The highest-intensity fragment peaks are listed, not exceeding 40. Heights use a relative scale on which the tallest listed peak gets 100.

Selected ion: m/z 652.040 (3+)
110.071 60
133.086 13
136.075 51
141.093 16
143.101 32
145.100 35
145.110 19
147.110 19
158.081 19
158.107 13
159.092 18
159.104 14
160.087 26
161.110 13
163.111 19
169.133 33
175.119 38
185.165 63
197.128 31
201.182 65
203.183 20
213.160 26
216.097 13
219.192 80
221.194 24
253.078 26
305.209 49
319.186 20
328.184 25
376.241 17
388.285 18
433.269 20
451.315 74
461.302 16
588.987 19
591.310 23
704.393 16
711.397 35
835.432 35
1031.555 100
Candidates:
#1 VLDYK[iTRAQ8plex]PVMITEVSR (secure)
Theoretical neutral mass: 1953.0912 Da
Matched intensity: 33%
Cleavages seen: 7 of 13
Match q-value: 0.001
From protein: Staphylococcal nuclease domain-containing protein 1 (C7M84_008091, A0A423TAD8)
Protein positions: 998-1011
Protein's organism: Penaeus vannamei
Order not fixed by the main ion series: V1-L2, Y4-K5, P6-V7, T10-S13
Annotation:
m/z 175.119: y1
m/z 591.310: y5
m/z 704.393: y6
m/z 835.432: y7
m/z 1031.555: y9
m/z 213.160: b2
m/z 328.184: b3
m/z 185.165: a2
m/z 711.397: DYK[iTRAQ8plex] internal
m/z 136.075: imm(Y)

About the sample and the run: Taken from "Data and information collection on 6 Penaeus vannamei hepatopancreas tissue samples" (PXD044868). The sample analysed here came from Penaeus vannamei. Sample conditions: material: hepatopancreas; treatment: white spot syndrome virus infection; time: 12 h post infection. Digestion protease: trypsin. The experiment used Q Exactive HF as its mass spectrometer.